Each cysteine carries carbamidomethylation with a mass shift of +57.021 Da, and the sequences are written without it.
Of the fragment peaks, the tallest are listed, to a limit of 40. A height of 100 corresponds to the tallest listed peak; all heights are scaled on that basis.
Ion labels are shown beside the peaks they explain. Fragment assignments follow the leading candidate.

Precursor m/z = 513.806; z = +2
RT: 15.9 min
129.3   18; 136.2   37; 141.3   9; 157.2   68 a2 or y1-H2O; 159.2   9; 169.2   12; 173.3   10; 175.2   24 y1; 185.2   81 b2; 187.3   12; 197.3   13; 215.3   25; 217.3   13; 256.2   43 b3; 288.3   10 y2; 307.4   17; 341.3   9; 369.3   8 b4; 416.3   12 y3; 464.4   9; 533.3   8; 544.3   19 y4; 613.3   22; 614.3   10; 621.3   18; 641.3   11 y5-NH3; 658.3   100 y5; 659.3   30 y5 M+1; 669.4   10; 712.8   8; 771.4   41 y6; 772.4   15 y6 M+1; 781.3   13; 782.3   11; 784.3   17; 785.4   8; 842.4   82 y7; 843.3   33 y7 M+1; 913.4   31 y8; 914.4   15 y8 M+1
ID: LAAINQQLR
Estimated probability: 99%
Next best: none found
PTMs: none
Elemental formula: C44H79N15O13
Calculated monoisotopic mass: 1025.5982 Da
Share of listed intensity explained: 66%
Backbone bonds with an ion: 8 of 8
Order not shown by the fragments: none

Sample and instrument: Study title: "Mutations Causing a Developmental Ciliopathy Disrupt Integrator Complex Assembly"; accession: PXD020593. Species listed for the study: Drosophila melanogaster and Homo sapiens. Conditions of this sample: strain: S2. The digesting enzyme was trypsin. The spectra were recorded on Orbitrap Fusion. Fragment tolerance: 0.5 m/z.